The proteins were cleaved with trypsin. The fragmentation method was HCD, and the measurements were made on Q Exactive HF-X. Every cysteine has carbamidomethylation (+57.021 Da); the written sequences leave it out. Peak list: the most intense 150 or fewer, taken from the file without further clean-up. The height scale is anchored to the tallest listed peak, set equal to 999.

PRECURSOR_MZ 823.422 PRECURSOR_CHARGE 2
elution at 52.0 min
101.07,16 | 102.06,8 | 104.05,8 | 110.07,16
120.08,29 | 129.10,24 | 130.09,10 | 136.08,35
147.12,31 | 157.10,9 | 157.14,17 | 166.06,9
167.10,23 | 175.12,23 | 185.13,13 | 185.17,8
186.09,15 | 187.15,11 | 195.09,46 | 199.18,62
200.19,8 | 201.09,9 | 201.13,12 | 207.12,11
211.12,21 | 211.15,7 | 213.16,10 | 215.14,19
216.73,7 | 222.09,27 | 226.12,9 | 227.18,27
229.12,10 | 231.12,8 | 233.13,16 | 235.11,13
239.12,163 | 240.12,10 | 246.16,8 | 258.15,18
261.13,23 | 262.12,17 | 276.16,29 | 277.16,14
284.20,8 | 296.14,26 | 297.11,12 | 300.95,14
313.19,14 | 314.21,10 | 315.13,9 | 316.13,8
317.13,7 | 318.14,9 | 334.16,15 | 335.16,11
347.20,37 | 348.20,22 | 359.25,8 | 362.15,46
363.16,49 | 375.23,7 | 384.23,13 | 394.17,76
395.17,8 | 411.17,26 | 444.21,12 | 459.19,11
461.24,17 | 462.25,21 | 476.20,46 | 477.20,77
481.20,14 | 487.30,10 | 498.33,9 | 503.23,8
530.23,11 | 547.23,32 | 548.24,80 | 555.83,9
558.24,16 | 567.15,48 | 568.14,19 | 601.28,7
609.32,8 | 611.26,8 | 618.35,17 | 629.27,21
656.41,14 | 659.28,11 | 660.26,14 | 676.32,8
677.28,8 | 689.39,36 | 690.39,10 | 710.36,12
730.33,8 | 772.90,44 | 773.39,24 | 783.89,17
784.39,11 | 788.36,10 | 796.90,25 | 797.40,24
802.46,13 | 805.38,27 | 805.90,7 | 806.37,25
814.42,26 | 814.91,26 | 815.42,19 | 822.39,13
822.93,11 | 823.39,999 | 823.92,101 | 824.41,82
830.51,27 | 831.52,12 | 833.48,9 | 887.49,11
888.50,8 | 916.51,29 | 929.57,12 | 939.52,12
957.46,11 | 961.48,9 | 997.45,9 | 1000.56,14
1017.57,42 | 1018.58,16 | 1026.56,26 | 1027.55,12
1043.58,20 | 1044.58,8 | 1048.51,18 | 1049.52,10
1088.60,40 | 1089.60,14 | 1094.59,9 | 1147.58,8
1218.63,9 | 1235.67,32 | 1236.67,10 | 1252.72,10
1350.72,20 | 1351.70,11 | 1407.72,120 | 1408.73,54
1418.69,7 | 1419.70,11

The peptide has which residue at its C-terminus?
Arginine, symbol R.

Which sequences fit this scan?
THGDFATNIAMQLAR (0.99)

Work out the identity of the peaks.
101.07 immonium Q; 104.05 immonium M; 110.07 immonium H; 120.08 immonium F; 175.12 y1+; 211.12 a2+; 239.12 b2+; 240.12 b2+ 13C; 246.16 y2+; 296.14 b3+; 313.19 int. QLA; 359.25 y3+; 411.17 b4+; 487.30 y4+; 558.24 b5+; 601.28 a6+; 611.26 b6-H2O+; 618.35 y5+; 629.27 b6+; 689.39 y6+; 690.39 y6+ 13C; 730.33 b7+; 772.90 y14++; 773.39 y14++ 13C; 802.46 y7+; 814.42 parent-H2O++; 814.91 parent-NH3++; 916.51 y8+; 957.46 b9+; 1017.57 y9+; 1018.58 y9+ 13C; 1088.60 y10+; 1089.60 y10+ 13C; 1235.67 y11+; 1407.72 y13+; 1408.73 y13+ 13C

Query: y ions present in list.
y1, y2, y3, y4, y5, y6, y7, y8, y9, y10, y11, y13 and y14.

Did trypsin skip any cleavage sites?
Missed sites: 0.